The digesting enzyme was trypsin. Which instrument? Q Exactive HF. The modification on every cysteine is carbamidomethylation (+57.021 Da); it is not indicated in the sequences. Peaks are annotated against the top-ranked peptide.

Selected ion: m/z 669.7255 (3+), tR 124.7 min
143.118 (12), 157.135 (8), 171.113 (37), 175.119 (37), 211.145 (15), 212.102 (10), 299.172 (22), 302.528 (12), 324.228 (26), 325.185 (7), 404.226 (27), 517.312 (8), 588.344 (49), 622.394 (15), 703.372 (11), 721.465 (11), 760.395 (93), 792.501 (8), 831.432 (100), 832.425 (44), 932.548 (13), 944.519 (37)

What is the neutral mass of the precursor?
2006.155 Da, where the mass equals 3 times (m/z − 1.00728).

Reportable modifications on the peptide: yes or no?
No.

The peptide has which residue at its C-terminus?
R, arginine.

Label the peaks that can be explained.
[(175.119, "y1"), (404.226, "y3"), (517.312, "y4"), (588.344, "y5"), (703.372, "y6"), (760.395, "y7"), (831.432, "y8"), (944.519, "y9"), (171.113, "b2"), (299.172, "b3"), (622.394, "b6"), (721.465, "b7"), (792.501, "b8"), (932.548, "b10-H2O"), (143.118, "a2"), (211.145, "int. PL"), (324.228, "int. PLI")]

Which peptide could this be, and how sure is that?
VAQPLIVAASLIAGDALTQR
Est. probability: 0.99

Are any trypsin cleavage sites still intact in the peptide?
Zero missed sites.

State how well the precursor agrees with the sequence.
Theoretical m/z = 669.7248, thus error = +1.1 ppm.